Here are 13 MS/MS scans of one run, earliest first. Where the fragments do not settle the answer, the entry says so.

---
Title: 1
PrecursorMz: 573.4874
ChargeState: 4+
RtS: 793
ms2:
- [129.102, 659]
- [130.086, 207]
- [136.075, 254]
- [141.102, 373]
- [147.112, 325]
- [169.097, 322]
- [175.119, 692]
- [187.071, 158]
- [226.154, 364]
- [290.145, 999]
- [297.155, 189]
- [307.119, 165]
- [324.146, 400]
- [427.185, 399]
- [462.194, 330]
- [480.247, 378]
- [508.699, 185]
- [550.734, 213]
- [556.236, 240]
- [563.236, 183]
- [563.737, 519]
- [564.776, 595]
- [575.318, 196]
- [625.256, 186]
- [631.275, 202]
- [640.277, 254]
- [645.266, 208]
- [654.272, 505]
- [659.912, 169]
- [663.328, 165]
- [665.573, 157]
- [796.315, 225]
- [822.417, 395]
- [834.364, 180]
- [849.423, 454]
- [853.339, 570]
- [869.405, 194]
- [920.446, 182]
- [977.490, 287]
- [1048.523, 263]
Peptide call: APKPDGPGGGPGGSHMGGNYGDDR plus a calcium ion in place of two protons (+37.947 Da), site not determined
Est. probability: 0.40
Other possibilities: n/a
Peaks accounted for: [(175.119, "y1"), (290.145, "y2"), (462.194, "y4"), (625.256, "y5"), (796.315, "y7"), (853.339, "y8"), (563.236, "y18+++"), (665.573, "y21+++"), (169.097, "b2"), (654.272, "b15++"), (556.236, "b19+++"), (645.266, "b15-H2O++"), (141.102, "a2"), (226.154, "int PK"), (136.075, "Imm-Y")]

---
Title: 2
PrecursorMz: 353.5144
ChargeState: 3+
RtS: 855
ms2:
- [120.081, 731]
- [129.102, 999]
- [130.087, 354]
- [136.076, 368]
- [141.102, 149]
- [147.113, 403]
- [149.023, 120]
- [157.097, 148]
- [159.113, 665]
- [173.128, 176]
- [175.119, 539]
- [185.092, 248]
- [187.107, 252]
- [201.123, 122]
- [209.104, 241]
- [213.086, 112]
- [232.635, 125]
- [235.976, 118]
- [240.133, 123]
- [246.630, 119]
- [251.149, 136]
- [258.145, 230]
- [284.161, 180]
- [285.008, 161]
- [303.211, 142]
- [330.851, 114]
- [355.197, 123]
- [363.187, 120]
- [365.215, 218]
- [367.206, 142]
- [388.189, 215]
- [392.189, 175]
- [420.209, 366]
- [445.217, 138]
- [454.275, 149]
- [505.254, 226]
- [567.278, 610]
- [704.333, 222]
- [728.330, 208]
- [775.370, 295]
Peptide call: PSVAHFGSEK
Est. probability: 0.99
Other possibilities: n/a
Peaks accounted for: [(147.113, "y1"), (363.187, "y3"), (420.209, "y4"), (567.278, "y5"), (704.333, "y6"), (775.370, "y7"), (388.189, "y7++"), (185.092, "b2"), (284.161, "b3"), (355.197, "b4"), (246.630, "b5++"), (392.189, "b8++"), (129.102, "y1-H2O"), (130.087, "y1-NH3"), (258.145, "y2-H2O"), (157.097, "a2"), (159.113, "int SV-CO"), (187.107, "int SV"), (209.104, "int AH"), (120.081, "Imm-F")]

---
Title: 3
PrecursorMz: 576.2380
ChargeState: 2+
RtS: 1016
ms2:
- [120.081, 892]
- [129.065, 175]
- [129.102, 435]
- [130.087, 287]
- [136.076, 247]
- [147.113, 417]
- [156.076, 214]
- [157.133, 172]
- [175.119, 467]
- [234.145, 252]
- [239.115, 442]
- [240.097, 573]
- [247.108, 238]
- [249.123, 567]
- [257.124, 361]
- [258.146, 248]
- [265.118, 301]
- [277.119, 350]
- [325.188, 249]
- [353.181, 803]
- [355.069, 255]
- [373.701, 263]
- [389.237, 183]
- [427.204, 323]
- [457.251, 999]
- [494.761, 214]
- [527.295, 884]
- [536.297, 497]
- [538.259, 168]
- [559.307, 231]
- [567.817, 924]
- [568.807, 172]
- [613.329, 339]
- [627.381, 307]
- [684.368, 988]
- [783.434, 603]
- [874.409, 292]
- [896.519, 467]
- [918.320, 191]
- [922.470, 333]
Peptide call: DAMQYASESK plus a sodium ion in place of a proton (+21.982 Da), site not determined
Est. probability: 0.30
Other possibilities: n/a
Peaks accounted for: [(147.113, "y1"), (234.145, "y2"), (918.320, "b8"), (129.102, "y1-H2O"), (130.087, "y1-NH3"), (136.076, "Imm-Y")]

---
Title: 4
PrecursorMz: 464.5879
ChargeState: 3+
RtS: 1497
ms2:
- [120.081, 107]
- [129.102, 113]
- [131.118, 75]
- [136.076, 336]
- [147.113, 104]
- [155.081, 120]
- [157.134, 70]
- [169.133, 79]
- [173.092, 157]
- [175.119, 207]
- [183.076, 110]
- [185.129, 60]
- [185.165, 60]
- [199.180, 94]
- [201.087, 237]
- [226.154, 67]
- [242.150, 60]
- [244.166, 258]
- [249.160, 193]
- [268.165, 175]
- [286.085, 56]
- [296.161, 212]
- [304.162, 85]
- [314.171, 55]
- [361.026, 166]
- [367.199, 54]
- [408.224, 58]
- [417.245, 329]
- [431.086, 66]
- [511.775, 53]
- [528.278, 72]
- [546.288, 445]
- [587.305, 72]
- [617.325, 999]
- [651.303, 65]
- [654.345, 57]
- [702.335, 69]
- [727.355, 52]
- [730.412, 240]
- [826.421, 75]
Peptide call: LQAGPVVNTHMPK
Est. probability: 0.90
Other possibilities: n/a
Peaks accounted for: [(147.113, "y1"), (244.166, "y2"), (727.355, "y6"), (826.421, "y7"), (511.775, "y9++"), (242.150, "b2"), (129.102, "y1-H2O"), (226.154, "y2-H2O"), (296.161, "b3-NH3")]

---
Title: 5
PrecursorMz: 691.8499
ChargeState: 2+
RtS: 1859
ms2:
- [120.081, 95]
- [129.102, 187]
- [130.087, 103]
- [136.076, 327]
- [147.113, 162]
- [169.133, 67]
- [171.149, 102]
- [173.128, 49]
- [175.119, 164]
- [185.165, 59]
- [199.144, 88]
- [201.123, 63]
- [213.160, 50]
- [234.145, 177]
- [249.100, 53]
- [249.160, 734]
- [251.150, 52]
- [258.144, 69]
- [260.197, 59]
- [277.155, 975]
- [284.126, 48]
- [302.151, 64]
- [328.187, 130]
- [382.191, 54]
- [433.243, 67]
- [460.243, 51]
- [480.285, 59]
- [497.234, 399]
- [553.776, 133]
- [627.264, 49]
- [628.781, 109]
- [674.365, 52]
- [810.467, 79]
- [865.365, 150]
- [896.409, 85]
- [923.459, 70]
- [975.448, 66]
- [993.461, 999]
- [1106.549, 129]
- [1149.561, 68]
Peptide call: none found

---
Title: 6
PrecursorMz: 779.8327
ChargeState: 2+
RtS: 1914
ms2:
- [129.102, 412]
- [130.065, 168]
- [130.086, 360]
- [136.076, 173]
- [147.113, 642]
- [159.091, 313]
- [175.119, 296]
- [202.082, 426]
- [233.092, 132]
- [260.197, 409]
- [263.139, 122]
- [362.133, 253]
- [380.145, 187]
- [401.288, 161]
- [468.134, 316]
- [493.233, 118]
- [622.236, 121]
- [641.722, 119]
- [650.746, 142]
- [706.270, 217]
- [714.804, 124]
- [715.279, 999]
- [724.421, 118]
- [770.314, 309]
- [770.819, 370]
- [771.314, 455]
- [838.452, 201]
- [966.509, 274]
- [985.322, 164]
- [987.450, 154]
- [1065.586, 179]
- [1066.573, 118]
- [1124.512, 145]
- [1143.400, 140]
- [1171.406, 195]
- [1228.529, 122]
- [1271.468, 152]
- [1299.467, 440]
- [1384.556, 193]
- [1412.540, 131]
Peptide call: SNEDQSMGNWQIK with a sodium ion in place of a proton (+21.982 Da) (unlocalised)
Est. probability: 0.90
Other possibilities: n/a
Peaks accounted for: [(147.113, "y1"), (260.197, "y2"), (1228.529, "y10"), (202.082, "b2"), (468.134, "b4"), (985.322, "b9"), (1171.406, "b10"), (1299.467, "b11"), (1412.540, "b12"), (129.102, "y1-H2O"), (130.086, "y1-NH3"), (1271.468, "a11"), (1384.556, "a12"), (770.819, "p-H2O++"), (771.314, "p-NH3++"), (159.091, "Imm-W")]

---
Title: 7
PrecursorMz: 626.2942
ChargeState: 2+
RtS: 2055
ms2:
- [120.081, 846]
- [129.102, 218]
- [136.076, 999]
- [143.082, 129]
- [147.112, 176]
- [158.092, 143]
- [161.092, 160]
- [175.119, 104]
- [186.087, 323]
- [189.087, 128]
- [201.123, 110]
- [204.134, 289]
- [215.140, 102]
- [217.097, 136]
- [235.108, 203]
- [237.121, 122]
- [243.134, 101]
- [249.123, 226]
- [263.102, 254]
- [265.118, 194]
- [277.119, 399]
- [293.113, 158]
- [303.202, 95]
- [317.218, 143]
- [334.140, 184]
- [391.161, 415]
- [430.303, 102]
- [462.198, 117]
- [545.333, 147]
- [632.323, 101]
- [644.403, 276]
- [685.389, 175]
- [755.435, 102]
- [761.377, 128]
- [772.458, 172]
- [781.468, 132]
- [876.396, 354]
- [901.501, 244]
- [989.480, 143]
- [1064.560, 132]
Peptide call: FDIDEAEEGVK
Est. probability: 0.99
Other possibilities: n/a
Peaks accounted for: [(147.112, "y1"), (303.202, "y3"), (632.323, "y6"), (761.377, "y7"), (876.396, "y8"), (989.480, "y9"), (263.102, "b2"), (129.102, "y1-H2O"), (235.108, "a2"), (120.081, "Imm-F")]

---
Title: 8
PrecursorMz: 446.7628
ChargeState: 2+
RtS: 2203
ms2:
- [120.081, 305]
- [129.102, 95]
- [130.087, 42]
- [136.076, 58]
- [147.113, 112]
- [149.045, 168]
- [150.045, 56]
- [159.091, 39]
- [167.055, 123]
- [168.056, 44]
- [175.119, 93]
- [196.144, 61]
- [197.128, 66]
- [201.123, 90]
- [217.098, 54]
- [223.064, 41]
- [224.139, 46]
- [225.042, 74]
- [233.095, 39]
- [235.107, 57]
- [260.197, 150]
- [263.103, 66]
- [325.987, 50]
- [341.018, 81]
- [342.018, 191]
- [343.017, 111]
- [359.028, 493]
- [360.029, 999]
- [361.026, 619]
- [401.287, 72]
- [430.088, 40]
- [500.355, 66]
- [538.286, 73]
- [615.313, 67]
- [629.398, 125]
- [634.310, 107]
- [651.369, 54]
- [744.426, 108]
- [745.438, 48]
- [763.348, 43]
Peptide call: QLLYDLK
Est. probability: 0.85
Other possibilities: n/a
Peaks accounted for: [(147.113, "y1"), (260.197, "y2"), (538.286, "y4"), (651.369, "y5"), (129.102, "y1-H2O"), (130.087, "y1-NH3"), (224.139, "b2-H2O"), (615.313, "b5-H2O"), (136.076, "Imm-Y")]

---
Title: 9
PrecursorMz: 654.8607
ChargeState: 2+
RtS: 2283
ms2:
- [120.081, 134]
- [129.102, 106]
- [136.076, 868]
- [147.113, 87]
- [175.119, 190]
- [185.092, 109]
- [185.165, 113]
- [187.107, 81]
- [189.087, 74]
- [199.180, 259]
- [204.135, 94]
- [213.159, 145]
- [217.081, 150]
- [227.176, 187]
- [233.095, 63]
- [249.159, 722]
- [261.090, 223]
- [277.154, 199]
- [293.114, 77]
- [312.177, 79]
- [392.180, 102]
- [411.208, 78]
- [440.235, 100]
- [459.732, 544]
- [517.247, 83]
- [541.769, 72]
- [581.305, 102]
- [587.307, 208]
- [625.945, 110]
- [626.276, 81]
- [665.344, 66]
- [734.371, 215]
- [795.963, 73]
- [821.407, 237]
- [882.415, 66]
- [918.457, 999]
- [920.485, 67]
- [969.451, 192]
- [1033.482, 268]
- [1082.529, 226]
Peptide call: LLLSSETPIEGK plus a sodium ion in place of a proton (+21.982 Da), site not determined
Est. probability: 0.90
Other possibilities: n/a
Peaks accounted for: [(147.113, "y1"), (204.135, "y2"), (882.415, "y8"), (969.451, "y9"), (1082.529, "y10"), (541.769, "y10++"), (227.176, "b2"), (665.344, "b6"), (129.102, "y1-H2O"), (187.107, "y2-NH3"), (199.180, "a2")]

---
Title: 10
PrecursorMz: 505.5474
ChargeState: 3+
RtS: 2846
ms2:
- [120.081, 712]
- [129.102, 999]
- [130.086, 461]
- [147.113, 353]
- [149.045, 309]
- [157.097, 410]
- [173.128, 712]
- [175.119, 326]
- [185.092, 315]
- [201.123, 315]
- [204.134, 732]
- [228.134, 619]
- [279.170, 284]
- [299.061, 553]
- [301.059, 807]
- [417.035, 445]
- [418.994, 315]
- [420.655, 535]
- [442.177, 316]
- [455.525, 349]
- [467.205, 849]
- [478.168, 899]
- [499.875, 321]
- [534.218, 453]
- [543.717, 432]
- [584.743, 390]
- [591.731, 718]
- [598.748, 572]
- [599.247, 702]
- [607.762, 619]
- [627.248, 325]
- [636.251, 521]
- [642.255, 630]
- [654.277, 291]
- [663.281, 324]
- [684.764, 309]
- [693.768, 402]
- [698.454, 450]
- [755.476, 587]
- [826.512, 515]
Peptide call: DGQAMLWDLNEGK with a calcium ion in place of two protons (+37.947 Da); the site is not settled
Est. probability: 0.40
Other possibilities: n/a
Peaks accounted for: [(147.113, "y1"), (204.134, "y2"), (607.762, "y10++"), (467.205, "y12+++"), (129.102, "y1-H2O"), (130.086, "y1-NH3"), (598.748, "y10-H2O++"), (663.281, "y11-NH3++"), (599.247, "b6-NH3"), (499.875, "p-NH3+++")]

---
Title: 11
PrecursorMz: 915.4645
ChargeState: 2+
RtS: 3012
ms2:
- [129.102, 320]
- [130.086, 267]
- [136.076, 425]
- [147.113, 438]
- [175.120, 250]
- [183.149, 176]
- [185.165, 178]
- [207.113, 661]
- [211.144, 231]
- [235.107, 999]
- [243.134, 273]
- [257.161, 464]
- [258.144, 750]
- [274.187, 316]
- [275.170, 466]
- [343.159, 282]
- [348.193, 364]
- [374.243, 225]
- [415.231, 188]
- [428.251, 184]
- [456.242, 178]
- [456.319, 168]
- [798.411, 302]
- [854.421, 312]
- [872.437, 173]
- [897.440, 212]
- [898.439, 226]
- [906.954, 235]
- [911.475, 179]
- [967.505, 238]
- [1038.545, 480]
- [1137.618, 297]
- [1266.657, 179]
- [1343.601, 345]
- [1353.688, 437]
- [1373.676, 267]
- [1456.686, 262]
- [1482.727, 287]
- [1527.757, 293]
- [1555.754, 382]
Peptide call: AYLESEVAISEELVQK + a sodium ion in place of a proton (+21.982 Da) (site open)
Est. probability: 0.90
Other possibilities: n/a
Peaks accounted for: [(147.113, "y1"), (275.170, "y2"), (374.243, "y3"), (854.421, "y7"), (967.505, "y8"), (1038.545, "y9"), (1137.618, "y10"), (1266.657, "y11"), (1353.688, "y12"), (1482.727, "y13"), (798.411, "y14++"), (235.107, "b2"), (348.193, "b3"), (1343.601, "b12"), (1456.686, "b13"), (1555.754, "b14"), (129.102, "y1-H2O"), (130.086, "y1-NH3"), (257.161, "y2-H2O"), (258.144, "y2-NH3"), (207.113, "a2"), (1527.757, "a14"), (906.954, "p-NH3++"), (243.134, "int LE"), (136.076, "Imm-Y")]

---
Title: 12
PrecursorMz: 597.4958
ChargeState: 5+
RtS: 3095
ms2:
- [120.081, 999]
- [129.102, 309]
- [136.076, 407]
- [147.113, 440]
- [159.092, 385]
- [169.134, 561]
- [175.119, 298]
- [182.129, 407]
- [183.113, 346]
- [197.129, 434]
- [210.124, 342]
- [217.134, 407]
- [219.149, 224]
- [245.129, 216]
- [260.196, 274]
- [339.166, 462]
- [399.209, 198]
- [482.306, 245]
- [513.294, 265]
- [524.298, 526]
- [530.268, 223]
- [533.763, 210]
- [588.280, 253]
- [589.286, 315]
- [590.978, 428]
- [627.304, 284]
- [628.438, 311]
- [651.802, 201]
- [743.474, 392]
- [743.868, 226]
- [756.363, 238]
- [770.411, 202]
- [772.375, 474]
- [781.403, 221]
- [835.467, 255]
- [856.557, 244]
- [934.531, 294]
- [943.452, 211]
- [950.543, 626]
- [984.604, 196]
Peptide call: none found

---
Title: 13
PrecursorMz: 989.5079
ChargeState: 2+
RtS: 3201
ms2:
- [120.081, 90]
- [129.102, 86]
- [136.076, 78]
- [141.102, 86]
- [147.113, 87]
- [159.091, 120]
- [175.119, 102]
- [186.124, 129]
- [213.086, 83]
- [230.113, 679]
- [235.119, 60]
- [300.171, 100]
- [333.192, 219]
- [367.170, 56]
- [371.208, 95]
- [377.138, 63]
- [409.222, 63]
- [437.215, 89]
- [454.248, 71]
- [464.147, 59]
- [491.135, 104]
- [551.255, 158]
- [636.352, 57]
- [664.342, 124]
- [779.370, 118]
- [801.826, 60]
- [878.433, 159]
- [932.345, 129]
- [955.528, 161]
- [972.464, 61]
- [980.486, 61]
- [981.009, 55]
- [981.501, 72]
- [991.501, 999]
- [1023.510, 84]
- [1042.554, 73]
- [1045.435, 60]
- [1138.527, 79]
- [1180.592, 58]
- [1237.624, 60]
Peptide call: IWAAGAGATHSPPTDLVWK
Est. probability: 0.80
Other possibilities: n/a
Peaks accounted for: [(147.113, "y1"), (333.192, "y2"), (955.528, "y8"), (1042.554, "y9"), (300.171, "b2"), (371.208, "b3"), (1023.510, "b11"), (129.102, "y1-H2O"), (981.009, "p-NH3++"), (159.091, "Imm-W")]

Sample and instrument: Derived from Homo sapiens. Sample details: strain: HBMEC (human brain microvascular endothelial cells). Protease: trypsin. Mass spectrometer: Q Exactive HF. Fragmentation method: HCD.